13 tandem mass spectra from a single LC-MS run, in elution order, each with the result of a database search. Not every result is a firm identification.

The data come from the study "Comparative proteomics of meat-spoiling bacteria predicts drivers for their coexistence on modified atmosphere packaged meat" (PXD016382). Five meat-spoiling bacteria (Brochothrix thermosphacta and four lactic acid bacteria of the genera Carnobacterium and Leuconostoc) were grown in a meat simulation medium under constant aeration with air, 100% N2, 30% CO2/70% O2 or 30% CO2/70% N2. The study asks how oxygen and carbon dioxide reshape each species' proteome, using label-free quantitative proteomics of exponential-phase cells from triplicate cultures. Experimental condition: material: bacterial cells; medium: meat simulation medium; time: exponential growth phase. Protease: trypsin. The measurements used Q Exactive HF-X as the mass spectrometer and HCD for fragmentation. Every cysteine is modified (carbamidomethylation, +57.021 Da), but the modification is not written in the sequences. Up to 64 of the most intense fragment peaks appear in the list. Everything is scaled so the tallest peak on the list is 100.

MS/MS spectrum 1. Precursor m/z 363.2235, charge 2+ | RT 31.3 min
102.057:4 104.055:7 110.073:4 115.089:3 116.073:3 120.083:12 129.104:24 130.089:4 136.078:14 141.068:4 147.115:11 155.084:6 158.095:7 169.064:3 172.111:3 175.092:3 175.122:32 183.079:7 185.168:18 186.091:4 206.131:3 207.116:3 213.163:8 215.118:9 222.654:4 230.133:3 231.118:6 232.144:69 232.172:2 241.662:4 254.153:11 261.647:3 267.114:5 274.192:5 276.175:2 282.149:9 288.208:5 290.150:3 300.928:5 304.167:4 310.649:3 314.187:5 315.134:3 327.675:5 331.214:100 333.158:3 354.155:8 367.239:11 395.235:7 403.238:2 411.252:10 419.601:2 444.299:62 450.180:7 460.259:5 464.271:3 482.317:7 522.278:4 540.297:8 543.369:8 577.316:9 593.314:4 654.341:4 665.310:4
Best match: (-18.01)-EAVIVGR
Probability correct: 0.75
Interpreted peaks:
102.057 imm E
155.084 a2
158.095 y1-NH3
175.122 y1
183.079 b2
185.168 VI-CO internal
213.163 VI internal
215.118 y2-NH3
222.654 y4++
232.144 y2
254.153 a3
282.149 b3
314.187 y3-NH3
331.214 y3
367.239 a4
395.235 b4
444.299 y4
543.369 y5

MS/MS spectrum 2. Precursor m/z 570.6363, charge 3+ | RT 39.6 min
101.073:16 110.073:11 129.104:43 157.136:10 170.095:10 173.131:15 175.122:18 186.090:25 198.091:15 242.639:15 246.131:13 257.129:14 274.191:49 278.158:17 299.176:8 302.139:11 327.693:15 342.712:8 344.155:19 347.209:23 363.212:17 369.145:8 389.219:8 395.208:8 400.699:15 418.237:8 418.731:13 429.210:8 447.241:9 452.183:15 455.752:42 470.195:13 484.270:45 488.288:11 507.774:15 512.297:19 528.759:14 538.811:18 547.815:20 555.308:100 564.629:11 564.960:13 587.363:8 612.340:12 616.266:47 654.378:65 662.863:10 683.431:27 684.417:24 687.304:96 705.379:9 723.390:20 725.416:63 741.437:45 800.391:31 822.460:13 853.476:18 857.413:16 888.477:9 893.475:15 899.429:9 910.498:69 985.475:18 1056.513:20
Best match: QSST(-18.01)TEAIGQAVAHTAR
Probability correct: 0.35
Close rivals: QSS(-18.01)TTEAIGQAVAHTAR 0.30; QS(-18.01)STTEAIGQAVAHTAR 0.20
Too few site-determining ions to place the modification firmly.
Species: Brochothrix thermosphacta
Interpreted peaks (top candidate):
101.073 a1
110.073 imm H
175.122 y1
186.090 GQ internal
198.091 b2-H2O
242.639 y4++
257.129 GQA internal
278.158 y5++
299.176 IGQ internal
302.139 TEA internal
327.693 y6++
347.209 y3
363.212 y7++
369.145 b4-NH3
418.237 y8-H2O++
418.731 y8-NH3++
447.241 y9-NH3++
455.752 y9++
470.195 b5-NH3
484.270 y4
512.297 y10++
538.811 y11-H2O++
547.815 y11++
555.308 y5
564.629 p-H2O+++
564.960 p-NH3+++
612.340 y12++
616.266 b6
654.378 y6
662.863 y13++
687.304 b7
725.416 y7
800.391 b8
853.476 y8
857.413 b9
893.475 y9-NH3
910.498 y9
985.475 b10
1056.513 b11

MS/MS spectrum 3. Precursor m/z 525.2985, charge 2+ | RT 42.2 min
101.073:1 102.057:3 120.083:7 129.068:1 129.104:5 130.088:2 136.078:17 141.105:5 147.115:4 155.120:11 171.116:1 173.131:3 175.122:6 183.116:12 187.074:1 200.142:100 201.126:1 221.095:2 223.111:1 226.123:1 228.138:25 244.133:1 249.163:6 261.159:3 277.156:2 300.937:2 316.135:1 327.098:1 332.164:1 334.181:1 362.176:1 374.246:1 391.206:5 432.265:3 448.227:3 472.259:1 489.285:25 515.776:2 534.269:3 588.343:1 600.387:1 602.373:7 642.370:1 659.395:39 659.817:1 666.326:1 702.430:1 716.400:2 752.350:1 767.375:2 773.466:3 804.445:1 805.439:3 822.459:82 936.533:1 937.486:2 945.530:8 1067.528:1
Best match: NIYGIGGTVR
Probability correct: 0.99
Species: Brochothrix thermosphacta; Residues whose order the peaks leave open: N1-I2, G7-V9
Interpreted peaks:
136.078 imm Y
171.116 GI internal
173.131 TV-CO internal
175.122 y1
183.116 TV-H2O internal
200.142 a2
201.126 TV internal
221.095 YG internal
228.138 b2
249.163 IY-CO internal
277.156 IY internal
334.181 IYG internal
391.206 b3
432.265 y4
448.227 b4
472.259 y5-NH3
489.285 y5
602.373 y6
642.370 y7-NH3
659.395 y7
804.445 y8-H2O
805.439 y8-NH3
822.459 y8

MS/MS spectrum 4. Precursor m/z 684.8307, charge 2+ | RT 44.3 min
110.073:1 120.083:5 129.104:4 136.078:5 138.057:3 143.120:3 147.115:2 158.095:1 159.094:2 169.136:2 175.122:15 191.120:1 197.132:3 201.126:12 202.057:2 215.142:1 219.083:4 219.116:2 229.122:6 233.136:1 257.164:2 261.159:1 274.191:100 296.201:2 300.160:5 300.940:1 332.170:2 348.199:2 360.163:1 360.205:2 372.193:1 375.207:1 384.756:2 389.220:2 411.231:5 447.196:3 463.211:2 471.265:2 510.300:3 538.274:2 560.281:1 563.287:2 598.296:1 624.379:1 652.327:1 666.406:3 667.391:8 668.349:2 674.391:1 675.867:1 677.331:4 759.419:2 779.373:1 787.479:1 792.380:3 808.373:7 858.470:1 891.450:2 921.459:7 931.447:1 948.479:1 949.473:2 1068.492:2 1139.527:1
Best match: DIAM(+15.99)LMNSQSNK selected as M+1
Probability correct: 0.98
Species: Brochothrix thermosphacta; Residues whose order the peaks leave open: D1-I2, S8-S10
Interpreted peaks:
129.104 y1-H2O
147.115 y1
201.126 a2
229.122 b2
261.159 y2
300.160 b3
447.196 b4
560.281 b5
563.287 y5
652.327 p-CH4SO++
677.331 y6
808.373 y7
921.459 y8
1068.492 y9
1139.527 y10

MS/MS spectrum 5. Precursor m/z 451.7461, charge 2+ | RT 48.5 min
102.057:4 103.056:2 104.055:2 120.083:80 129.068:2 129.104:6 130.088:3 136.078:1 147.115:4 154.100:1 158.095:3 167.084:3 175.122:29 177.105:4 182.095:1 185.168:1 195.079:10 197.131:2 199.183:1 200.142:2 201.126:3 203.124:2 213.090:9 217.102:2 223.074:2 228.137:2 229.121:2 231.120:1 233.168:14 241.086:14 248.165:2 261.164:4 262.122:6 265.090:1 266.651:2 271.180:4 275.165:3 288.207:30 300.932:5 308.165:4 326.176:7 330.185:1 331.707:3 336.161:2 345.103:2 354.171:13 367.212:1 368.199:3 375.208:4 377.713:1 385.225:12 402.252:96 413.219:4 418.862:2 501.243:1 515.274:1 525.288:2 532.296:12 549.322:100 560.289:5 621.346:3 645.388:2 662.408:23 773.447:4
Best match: (-18.01)-EELFNLR
Probability correct: 0.75
Interpreted peaks:
102.057 imm E
120.083 imm F
158.095 y1-NH3
175.122 y1
200.142 NL-CO internal
213.090 a2
223.074 b2-H2O
228.137 NL internal
233.168 LF-CO internal
241.086 b2
261.164 LF internal
262.122 FN internal
266.651 y4-NH3++
271.180 y2-NH3
275.165 y4++
288.207 y2
326.176 a3
331.707 y5++
336.161 b3-H2O
354.171 b3
375.208 LFN internal
385.225 y3-NH3
402.252 y3
501.243 b4
532.296 y4-NH3
549.322 y4
662.408 y5
773.447 y6-H2O

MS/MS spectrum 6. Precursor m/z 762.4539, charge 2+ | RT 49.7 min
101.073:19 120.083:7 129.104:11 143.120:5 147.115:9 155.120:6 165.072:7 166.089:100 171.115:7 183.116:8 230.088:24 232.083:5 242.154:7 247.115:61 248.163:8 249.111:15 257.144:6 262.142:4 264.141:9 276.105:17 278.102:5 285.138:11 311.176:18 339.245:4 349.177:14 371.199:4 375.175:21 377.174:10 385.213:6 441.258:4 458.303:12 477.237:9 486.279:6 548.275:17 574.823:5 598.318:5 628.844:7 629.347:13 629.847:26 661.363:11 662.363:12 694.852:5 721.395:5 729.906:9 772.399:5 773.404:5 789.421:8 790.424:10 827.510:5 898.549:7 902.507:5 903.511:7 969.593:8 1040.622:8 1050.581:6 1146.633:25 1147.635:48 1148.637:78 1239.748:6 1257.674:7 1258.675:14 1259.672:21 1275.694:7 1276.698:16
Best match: VAAELAAAAAVQPIKT
Probability correct: 0.90
Residues whose order the peaks leave open: V1-A2, A9-Q12, P13-I14, K15-T16
Interpreted peaks:
101.073 imm Q
143.120 a2
171.115 b2
242.154 b3
248.163 y2
371.199 b4
458.303 y4
827.510 y8
898.549 y9
969.593 y10
1040.622 y11
1146.633 b13-NH3

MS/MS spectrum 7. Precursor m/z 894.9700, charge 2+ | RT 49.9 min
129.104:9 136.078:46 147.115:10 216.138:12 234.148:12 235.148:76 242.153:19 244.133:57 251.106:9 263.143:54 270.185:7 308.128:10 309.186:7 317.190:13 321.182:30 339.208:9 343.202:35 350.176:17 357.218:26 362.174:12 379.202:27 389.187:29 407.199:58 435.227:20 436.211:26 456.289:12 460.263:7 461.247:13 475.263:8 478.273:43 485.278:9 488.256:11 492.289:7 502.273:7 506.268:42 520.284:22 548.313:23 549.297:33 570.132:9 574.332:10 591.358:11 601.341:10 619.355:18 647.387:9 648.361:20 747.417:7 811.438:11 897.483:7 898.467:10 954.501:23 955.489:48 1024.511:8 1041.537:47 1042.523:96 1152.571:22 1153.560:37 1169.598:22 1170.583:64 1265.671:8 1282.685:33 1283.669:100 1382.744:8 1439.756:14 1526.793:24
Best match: VYSGVLQSGSYVLN(+0.98)SSK
Probability correct: 0.95
Species: Brochothrix thermosphacta; Residues whose order the peaks leave open: V1-Y2
Interpreted peaks:
129.104 y1-H2O
136.078 imm Y
147.115 y1
216.138 y2-H2O
234.148 y2
235.148 a2
242.153 LQ internal
244.133 SGV internal
251.106 YS internal
263.143 b2
270.185 GVL internal
308.128 YSG internal
321.182 y3
350.176 b3
357.218 SGVL internal
379.202 a4
389.187 b4-H2O
407.199 b4
436.211 y4
478.273 a5
488.256 b5-H2O
506.268 b5
549.297 y5
591.358 a6
601.341 b6-H2O
619.355 b6
648.361 y6
747.417 b7
811.438 y7
898.467 y8
955.489 y9
1024.511 y10-H2O
1042.523 y10
1152.571 y11-H2O
1153.560 y11-NH3
1170.583 y11
1283.669 y12
1382.744 y13
1439.756 y14
1526.793 y15

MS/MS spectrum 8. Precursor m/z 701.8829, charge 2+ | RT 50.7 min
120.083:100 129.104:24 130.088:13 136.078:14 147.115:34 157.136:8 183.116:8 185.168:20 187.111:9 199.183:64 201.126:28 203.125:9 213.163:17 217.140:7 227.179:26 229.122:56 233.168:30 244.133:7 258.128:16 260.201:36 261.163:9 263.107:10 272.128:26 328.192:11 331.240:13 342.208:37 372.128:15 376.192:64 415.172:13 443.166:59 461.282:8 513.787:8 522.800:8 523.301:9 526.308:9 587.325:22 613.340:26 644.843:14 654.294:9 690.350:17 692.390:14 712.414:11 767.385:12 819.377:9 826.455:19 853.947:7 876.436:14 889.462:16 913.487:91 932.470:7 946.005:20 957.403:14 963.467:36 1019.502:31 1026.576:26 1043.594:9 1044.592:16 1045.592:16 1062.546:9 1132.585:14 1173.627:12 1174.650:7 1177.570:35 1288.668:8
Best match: IDFISNVSHELK selected as M+1
Probability correct: 0.99
Residues whose order the peaks leave open: H9-E10
Interpreted peaks:
120.083 imm F
129.104 y1-H2O
130.088 y1-NH3
147.115 y1
187.111 VS internal
201.126 a2
229.122 b2
233.168 FI-CO internal
260.201 y2
261.163 FI internal
263.107 DF internal
376.192 b3
513.787 y9++
526.308 y4
587.325 y10++
613.340 y5
644.843 y11++
690.350 b6
712.414 y6
826.455 y7
913.487 y8
1026.576 y9
1288.668 y11

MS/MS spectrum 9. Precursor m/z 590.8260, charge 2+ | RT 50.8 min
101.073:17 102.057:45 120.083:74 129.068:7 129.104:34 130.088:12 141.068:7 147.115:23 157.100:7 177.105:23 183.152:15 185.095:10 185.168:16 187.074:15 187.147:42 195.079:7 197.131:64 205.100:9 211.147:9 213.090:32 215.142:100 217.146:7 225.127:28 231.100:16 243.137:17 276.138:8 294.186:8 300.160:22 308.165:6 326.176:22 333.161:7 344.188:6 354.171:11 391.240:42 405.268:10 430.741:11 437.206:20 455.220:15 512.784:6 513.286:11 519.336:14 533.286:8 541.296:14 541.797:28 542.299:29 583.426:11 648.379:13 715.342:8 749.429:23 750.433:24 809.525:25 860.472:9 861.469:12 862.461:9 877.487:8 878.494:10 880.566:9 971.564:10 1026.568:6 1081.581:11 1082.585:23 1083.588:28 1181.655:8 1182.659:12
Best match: VGFQTEKPFK
Probability correct: 0.90
Residues whose order the peaks leave open: none
Interpreted peaks:
101.073 imm Q
102.057 imm E
120.083 imm F
129.104 a2
130.088 y1-NH3
147.115 y1
157.100 b2
294.186 y2
333.161 GFQ internal
391.240 y3
430.741 y7-NH3++
512.784 y8++
519.336 y4
533.286 b5
541.296 y9++
648.379 y5
749.429 y6
860.472 y7-NH3
877.487 y7
1081.581 y9

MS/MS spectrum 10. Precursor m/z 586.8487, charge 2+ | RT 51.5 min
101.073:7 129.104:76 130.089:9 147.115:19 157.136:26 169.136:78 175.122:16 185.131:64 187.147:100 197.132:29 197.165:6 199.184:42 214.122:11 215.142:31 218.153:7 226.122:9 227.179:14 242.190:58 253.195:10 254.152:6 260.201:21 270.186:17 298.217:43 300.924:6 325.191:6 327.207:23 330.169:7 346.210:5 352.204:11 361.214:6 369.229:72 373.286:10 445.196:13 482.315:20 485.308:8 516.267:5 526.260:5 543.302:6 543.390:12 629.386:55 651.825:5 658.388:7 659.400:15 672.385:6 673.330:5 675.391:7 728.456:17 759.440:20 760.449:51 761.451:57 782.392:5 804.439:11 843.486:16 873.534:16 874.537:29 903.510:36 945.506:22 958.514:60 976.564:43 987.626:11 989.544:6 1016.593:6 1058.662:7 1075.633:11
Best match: PVGCTATIILK
Probability correct: 0.90
Residues whose order the peaks leave open: C4-I8
Interpreted peaks:
129.104 y1-H2O
130.089 y1-NH3
147.115 y1
169.136 a2
197.132 b2
242.190 y2-H2O
254.152 b3
260.201 y2
373.286 y3
782.392 b8-H2O
976.564 y9
1075.633 y10

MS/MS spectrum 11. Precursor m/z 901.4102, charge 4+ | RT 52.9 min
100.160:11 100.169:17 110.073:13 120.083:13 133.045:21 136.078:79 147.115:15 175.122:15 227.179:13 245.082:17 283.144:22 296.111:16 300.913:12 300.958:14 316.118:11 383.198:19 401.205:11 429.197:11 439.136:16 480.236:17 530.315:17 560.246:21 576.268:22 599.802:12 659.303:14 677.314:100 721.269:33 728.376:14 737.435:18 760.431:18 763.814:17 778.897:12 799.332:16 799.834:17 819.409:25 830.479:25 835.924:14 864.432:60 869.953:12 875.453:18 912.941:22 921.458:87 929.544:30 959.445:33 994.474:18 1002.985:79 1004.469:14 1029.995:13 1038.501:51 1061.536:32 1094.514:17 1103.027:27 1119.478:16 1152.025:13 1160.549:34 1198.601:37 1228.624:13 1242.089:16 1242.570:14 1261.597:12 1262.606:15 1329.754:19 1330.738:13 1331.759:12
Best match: GSFHFTPGQCYDEAYNGNTSGIHWDMVNIQR selected as M+1
Probability correct: 0.90
Species: Brochothrix thermosphacta; Residues whose order the peaks leave open: G1-H4, P7-Q9, S20-I22, M26-V27, N28-Q30
Interpreted peaks:
110.073 imm H
120.083 imm F
133.045 imm C(cam)
136.078 imm Y
175.122 y1
245.082 DE internal
283.144 PGQ internal
316.118 DEA internal
429.197 b4
439.136 CYD internal
530.315 y4
560.246 b10++
576.268 b5
599.802 y9++
659.303 b6-H2O
677.314 b6
721.269 PGQCYD internal
728.376 y12++
760.431 y6
763.814 b13++
778.897 y13++
799.332 b14++
799.834 b14++ isotope
835.924 y14++
864.432 y15++
875.453 y7
912.941 y16-NH3++
921.458 y16++
959.445 b9
994.474 y17-NH3++
1002.985 y17++
1029.995 y18-NH3++
1038.501 y18++
1061.536 y8
1094.514 y19-NH3++
1103.027 y19++
1119.478 b10
1152.025 y20-NH3++
1160.549 y20++
1198.601 y9

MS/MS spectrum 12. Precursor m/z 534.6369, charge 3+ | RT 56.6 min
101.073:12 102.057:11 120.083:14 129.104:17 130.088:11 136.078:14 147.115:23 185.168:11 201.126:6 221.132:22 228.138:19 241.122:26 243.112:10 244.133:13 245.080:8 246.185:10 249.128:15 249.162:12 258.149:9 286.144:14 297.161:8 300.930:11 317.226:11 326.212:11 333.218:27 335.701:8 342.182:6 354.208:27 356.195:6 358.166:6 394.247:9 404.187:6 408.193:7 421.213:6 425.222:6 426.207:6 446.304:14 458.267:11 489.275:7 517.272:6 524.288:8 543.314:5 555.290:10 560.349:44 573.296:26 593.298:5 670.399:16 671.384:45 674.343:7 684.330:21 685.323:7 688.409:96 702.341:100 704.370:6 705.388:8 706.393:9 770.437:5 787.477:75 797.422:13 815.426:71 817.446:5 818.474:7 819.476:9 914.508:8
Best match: KDTLN(+0.98)EIVQNLSVK
Probability correct: 0.99
Species: Brochothrix thermosphacta; Residues whose order the peaks leave open: K1-D2, T3-L4
Interpreted peaks:
101.073 imm Q
102.057 imm E
129.104 y1-H2O
130.088 y1-NH3
147.115 y1
201.126 LS internal
228.138 VQ internal
243.112 QN internal
244.133 b2
245.080 N(+0.98)E internal
246.185 y2
333.218 y3
335.701 y6-H2O++
342.182 VQN internal
356.195 QNL internal
358.166 LN(+0.98)E internal
394.247 y7++
446.304 y4
458.267 b4
555.290 b5-H2O
560.349 y5
573.296 b5
670.399 y6-H2O
671.384 y6-NH3
674.343 a6
684.330 b6-H2O
688.409 y6
702.341 b6
787.477 y7
797.422 b7-H2O
815.426 b7

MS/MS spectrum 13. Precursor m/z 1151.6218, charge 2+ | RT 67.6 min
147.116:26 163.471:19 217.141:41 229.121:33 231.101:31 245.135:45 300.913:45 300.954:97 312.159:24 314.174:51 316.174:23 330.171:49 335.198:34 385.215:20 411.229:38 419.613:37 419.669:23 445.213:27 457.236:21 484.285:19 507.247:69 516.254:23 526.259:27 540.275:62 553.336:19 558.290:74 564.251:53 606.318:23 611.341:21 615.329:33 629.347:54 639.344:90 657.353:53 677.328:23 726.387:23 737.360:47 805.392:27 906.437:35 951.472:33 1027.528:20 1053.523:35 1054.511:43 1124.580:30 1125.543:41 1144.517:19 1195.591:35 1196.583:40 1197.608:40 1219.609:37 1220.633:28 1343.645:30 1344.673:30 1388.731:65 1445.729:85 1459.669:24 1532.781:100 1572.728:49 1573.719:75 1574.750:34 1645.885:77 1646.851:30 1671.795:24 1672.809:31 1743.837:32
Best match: LDVETVISGPNLLDVMVGN(+0.98)STK
Probability correct: 0.85
Species: Brochothrix thermosphacta; Residues whose order the peaks leave open: L1-D2, V3-E4, S8-G9, P10-V15, G18-N19, S20-T21
Interpreted peaks:
147.116 y1
229.121 b2
312.159 VET-H2O internal
330.171 VET internal
335.198 y3
457.236 b4
507.247 y5
540.275 b5-H2O
558.290 b5
606.318 y6
639.344 b6-H2O
657.353 b6
737.360 y7
1388.731 y13
1532.781 y15
1645.885 y16